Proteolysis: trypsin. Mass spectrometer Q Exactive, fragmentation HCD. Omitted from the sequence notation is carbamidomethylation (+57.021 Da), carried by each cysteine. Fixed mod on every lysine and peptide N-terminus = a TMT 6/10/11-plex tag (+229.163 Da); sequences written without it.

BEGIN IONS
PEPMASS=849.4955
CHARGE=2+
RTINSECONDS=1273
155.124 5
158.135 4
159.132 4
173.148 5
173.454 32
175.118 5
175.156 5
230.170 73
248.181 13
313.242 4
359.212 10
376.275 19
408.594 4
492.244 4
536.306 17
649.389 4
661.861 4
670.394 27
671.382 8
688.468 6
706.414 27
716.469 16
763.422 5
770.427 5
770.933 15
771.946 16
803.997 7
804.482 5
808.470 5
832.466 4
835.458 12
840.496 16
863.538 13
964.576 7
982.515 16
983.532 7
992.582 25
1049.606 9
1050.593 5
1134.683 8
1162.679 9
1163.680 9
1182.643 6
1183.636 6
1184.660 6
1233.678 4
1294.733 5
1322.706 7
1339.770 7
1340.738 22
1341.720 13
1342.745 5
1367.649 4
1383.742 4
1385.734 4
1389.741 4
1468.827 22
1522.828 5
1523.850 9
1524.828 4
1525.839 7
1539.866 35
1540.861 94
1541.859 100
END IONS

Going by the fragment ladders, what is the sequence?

The precursor m/z of 849.4955 at charge 2+ translates to a neutral mass of 1696.976 Da.

y ladder (C-terminus first), start = water + proton (19.018):
y1 376.275: +357.257 = K(+229.16)
y2 536.306: +160.031 = C(+57.02)
y3 649.389: +113.083 = L/I
y4 706.414: +57.025 = G
y5 835.458: +129.044 = E
y6 982.515: +147.057 = F
y7 1339.770: +357.255 = K(+229.16)
What remains between the final y ion and the whole peptide (MH+)? 358.21 = E with the terminal +229.16

The b ions, taken from the N-terminus, build up from a proton (1.007):
b1 359.212: +358.205 = E with the terminal +229.16
b2 716.469: +357.257 = K(+229.16)
b3 863.538: +147.069 = F
b4 992.582: +129.044 = E
b5 1049.606: +57.024 = G
b6 1162.679: +113.073 = L/I
b7 1322.706: +160.027 = C(+57.02)
What is left from the last b ion to MH+ less water: 357.27 = K(+229.16)

Answer: the peptide is EKFEGLCK, with calculated mass 1696.979 Da. Note that the steps do not separate L from I.

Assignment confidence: very high
Peak annotations:
- intact tag, 230.17
- b1, 359.21
- y1, 376.28
- y2, 536.31
- y3, 649.39
- b7++, 661.86
- y7++, 670.39
- a2, 688.47
- y4, 706.41
- b2, 716.47
- y5, 835.46
- parent-H2O++, 840.50
- b3, 863.54
- y6, 982.52
- b4, 992.58
- b5, 1049.61
- a6, 1134.68
- b6, 1162.68
- b6 iso1, 1163.68
- b7, 1322.71
- y7, 1339.77